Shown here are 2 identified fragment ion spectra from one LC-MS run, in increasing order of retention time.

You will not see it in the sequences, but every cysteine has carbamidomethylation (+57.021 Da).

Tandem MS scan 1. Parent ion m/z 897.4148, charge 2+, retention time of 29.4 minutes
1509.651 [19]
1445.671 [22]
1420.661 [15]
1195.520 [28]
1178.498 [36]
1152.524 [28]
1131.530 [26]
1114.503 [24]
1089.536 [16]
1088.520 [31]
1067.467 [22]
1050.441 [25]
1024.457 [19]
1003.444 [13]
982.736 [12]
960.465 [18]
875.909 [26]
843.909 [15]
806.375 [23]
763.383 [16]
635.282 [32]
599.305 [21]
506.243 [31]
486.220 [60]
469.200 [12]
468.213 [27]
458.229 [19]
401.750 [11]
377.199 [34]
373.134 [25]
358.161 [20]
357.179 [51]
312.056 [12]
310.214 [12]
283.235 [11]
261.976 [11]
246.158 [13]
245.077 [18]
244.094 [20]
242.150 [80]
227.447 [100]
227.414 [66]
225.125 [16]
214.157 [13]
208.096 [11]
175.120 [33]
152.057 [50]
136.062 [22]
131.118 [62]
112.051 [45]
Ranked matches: {"LQDEIQNM(+15.99)K(+43.01)EEMAR": "high, 85%"}
Peak assignments: b2 (242.150); b4 (486.220); b3 (357.179); y9-NH3 (1178.498); y3 (377.199); y1 (175.120); y5 (635.282); y4 (506.243); y9 (1195.520); b4-H2O (468.213); y9-CH4SO (1131.530); int QDE (373.134); y8-NH3 (1050.441); y6 (806.375); y8 (1067.467); b5 (599.305); int QD (244.094); int DEI (358.161); a4 (458.229); int DE (245.077); b2-NH3 (225.125); a2 (214.157); y2 (246.158); b4-NH3 (469.200)

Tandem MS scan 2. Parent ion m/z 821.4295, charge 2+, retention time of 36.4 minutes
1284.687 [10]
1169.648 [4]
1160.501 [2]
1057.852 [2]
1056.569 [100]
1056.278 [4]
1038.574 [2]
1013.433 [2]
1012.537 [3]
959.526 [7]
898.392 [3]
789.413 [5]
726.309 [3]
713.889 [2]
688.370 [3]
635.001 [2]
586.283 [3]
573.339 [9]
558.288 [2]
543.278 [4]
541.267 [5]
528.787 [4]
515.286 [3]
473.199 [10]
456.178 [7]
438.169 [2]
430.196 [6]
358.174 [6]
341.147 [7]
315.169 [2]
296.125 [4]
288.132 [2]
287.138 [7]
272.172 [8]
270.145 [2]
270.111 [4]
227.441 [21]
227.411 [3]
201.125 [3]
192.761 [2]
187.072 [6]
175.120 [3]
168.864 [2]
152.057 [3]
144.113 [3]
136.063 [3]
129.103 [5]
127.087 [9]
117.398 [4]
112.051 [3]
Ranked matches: {"GEK(+43.01)DIPGLTDTTVPR": "high, 90%"}
Peak assignments: y10 (1056.569); b4 (473.199); y12 (1284.687); y5 (573.339); y2 (272.172); b4-NH3 (456.178); b3-NH3 (341.147); y9 (959.526); int K(+43.01)D (287.138); b3 (358.174); b2 (187.072); y7 (789.413); y11 (1169.648); y10 2+ (528.787); y1 (175.120); b5 (586.283); int TV (201.125); y6 (688.370); y10-H2O (1038.574); a5 (558.288)

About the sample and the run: The origin of the sample is Homo sapiens. The sample: strain: HEK293T; material: cells; genotype: nuclear polyG-EGFP overexpression; treatment: transfection with polyG-EGFP plasmid; time: 48 hours post transfection; extract: purified sarcosyl-insoluble inclusion fraction. Enzyme used for proteolysis: trypsin. These are HCD spectra acquired on timsTOF Pro.